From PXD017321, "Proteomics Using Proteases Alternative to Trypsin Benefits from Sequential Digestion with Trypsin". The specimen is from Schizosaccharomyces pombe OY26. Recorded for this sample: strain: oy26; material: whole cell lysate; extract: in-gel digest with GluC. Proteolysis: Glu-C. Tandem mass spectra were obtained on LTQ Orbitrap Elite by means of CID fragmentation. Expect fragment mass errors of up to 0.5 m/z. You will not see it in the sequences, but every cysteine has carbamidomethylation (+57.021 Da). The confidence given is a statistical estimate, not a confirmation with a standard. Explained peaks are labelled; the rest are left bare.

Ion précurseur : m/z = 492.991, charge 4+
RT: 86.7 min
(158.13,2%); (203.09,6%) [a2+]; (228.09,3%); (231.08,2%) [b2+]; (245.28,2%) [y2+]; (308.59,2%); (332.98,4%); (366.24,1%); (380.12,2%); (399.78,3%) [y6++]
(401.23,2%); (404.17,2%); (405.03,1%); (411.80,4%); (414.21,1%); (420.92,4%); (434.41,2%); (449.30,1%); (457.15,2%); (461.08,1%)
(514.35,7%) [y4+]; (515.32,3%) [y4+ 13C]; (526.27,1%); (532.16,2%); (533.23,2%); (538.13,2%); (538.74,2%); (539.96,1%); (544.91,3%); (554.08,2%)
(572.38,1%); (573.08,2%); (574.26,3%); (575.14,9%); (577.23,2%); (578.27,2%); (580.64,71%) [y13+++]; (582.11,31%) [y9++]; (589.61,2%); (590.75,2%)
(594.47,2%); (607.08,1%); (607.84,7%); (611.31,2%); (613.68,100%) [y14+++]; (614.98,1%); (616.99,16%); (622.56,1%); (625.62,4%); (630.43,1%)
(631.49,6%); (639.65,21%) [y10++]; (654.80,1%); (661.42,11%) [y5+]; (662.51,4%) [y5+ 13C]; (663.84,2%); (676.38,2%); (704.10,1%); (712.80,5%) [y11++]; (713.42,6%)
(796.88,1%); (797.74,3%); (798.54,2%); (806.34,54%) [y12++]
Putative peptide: MVKWFDSNYHFLRPE - almost certain
Calculated monoisotopic mass: 1967.9352 Da; Bonds covered: 10 of 14; Residues the ladder does not order: S7-Y9, L12-R13, P14-E15